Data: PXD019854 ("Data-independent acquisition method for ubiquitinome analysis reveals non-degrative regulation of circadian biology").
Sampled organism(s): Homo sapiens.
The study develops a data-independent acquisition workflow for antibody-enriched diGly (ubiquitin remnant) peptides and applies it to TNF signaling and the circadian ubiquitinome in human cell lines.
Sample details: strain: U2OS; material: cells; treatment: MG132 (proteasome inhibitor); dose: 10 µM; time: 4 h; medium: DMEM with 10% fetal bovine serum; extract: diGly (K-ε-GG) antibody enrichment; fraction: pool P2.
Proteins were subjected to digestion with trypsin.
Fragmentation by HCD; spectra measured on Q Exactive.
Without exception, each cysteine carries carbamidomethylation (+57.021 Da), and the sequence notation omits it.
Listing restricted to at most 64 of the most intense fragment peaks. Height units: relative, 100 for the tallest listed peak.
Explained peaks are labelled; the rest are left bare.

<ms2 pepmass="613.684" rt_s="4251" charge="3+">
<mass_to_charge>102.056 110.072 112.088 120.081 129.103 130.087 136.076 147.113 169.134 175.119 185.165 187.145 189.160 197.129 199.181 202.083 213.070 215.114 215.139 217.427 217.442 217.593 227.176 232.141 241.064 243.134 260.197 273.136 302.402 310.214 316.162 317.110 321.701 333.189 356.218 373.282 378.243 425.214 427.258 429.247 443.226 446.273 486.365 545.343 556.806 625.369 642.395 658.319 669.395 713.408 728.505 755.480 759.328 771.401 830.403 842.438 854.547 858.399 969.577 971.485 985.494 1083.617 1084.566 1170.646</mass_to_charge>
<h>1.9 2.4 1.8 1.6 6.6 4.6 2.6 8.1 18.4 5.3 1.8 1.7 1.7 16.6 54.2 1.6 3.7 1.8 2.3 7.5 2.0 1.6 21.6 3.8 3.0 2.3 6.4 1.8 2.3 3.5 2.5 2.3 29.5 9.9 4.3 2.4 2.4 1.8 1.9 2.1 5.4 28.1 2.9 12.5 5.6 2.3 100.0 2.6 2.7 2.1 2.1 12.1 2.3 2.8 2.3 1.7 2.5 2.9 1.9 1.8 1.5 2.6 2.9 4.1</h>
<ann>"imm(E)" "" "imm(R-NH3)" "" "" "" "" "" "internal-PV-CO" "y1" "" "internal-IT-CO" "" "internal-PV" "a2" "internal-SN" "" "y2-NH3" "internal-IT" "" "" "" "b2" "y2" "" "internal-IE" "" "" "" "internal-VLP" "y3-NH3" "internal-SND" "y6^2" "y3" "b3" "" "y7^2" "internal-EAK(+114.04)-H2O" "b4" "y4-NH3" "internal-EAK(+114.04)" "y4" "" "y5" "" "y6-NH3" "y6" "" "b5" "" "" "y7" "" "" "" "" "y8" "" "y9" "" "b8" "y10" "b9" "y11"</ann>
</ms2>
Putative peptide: IIEAK(+114.04)SNDVLPVITGR, probability 99%
Modified residues: a diglycine remnant of ubiquitin on K5
Bond coverage: 14 of 15
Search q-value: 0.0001
Taxon: Homo sapiens
Order not shown by the fragments: none